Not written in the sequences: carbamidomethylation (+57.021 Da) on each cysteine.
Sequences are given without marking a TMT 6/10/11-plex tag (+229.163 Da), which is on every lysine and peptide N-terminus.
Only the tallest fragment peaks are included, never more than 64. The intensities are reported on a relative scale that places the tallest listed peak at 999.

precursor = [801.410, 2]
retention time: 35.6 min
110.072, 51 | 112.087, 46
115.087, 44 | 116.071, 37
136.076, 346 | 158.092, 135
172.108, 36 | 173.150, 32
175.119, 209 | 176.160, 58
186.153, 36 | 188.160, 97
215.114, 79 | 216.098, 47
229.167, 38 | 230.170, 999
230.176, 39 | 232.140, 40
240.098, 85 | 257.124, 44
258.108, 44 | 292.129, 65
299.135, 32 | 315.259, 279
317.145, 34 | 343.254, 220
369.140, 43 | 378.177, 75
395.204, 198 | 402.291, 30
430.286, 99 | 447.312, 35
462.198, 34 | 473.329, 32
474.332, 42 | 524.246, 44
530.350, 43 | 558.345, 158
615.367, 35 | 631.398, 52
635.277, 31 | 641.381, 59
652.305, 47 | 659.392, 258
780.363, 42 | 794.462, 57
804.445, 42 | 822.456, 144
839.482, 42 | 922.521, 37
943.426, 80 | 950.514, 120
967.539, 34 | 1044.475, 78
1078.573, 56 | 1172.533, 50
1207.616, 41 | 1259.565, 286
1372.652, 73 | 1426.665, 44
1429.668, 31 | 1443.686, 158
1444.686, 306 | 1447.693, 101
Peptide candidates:
1. ISQTYQQQ[+0.9840]YGR (0.99)
Molecular formula: C67[13C]4H109N18[15N]O23
Calculated mass: 1600.8048 Da
Protein's organism: Homo sapiens
Residues whose order the peaks leave open: none
Ion assignments: 112.087 [immonium R-NH3] | 136.076 [immonium Y] | 158.092 [y1-NH3] | 175.119 [y1] | 215.114 [y2-NH3] | 216.098 [int. SQ] | 230.170 [tag ion] | 232.140 [y2] | 257.124 [int. QQ] | 258.108 [int. QQ[+0.9840]] | 292.129 [int. YQ] | 299.135 [int. SQT-H2O] | 315.259 [a1] | 317.145 [int. SQT] | 343.254 [b1] | 378.177 [y3-NH3] | 395.204 [y3] | 402.291 [a2] | 430.286 [b2] | 524.246 [y4] | 530.350 [a3] | 558.345 [b3] | 631.398 [a4] | 635.277 [y5-NH3] | 641.381 [b4-H2O] | 652.305 [y5] | 659.392 [b4] | 780.363 [y6] | 794.462 [a5] | 804.445 [b5-H2O] | 822.456 [b5] | 922.521 [a6] | 943.426 [y7] | 950.514 [b6] | 1044.475 [y8] | 1078.573 [b7] | 1172.533 [y9] | 1207.616 [b8] | 1259.565 [y10]

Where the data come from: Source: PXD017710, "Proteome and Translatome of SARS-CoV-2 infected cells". The sample material stems from Homo sapiens. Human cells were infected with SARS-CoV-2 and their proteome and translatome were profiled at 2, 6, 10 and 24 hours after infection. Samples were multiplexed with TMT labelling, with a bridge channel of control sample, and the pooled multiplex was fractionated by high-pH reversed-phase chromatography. Sample conditions: run type: fraction series; material: cells; fraction: 2. Digested with trypsin. Fragmentation was carried out by HCD, with Q Exactive HF as the instrument.